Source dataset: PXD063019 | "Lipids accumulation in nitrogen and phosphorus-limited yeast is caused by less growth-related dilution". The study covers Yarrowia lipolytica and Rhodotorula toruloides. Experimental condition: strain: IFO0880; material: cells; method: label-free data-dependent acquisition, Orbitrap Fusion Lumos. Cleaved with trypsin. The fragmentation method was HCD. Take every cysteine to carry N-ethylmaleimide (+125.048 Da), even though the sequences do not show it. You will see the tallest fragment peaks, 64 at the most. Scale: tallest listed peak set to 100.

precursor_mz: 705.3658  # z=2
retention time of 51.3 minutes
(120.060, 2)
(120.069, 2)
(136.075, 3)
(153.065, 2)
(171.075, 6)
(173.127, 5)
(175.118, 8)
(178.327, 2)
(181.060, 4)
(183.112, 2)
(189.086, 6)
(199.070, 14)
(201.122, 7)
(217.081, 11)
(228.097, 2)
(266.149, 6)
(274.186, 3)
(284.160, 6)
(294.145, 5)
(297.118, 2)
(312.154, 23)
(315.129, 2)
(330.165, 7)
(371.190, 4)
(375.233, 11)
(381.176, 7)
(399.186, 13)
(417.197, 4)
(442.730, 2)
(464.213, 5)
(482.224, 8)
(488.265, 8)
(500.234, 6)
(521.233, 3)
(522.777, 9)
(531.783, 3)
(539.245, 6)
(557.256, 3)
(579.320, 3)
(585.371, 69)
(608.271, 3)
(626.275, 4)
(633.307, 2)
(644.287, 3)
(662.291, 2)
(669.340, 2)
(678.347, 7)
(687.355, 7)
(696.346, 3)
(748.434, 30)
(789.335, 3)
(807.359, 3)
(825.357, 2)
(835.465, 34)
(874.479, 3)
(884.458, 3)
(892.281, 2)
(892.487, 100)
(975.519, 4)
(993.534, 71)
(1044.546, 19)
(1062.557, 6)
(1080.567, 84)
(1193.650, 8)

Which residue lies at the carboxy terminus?
The residue is arginine (R).

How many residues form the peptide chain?
Residue count: 13.

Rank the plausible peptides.
ESLSTGSYPITVR - 99%

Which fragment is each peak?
{"y1": 175.12, "y2": 274.19, "y3": 375.23, "y5": 585.37, "y6": 748.43, "y7": 835.47, "y8": 892.49, "y9": 993.53, "y10": 1080.57, "y11": 1193.65, "b2": 217.08, "b3": 330.17, "b4": 417.20, "b8": 825.36, "y8-H2O": 874.48, "y9-H2O": 975.52, "y9-H2O²⁺": 488.27, "y10-H2O": 1062.56, "y10-H2O²⁺": 531.78, "b2-H2O": 199.07, "b3-H2O": 312.15, "b4-H2O": 399.19, "b5-H2O": 500.23, "b6-H2O": 557.26, "b7-H2O": 644.29, "a2": 189.09, "internal SL-CO": 173.13, "internal SL-H2O": 183.11, "internal SL": 201.12, "imm Y": 136.08}

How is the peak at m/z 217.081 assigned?
The peak at m/z 217.081 comes from b2, that is, the first 2 residues (ES), charge 1+.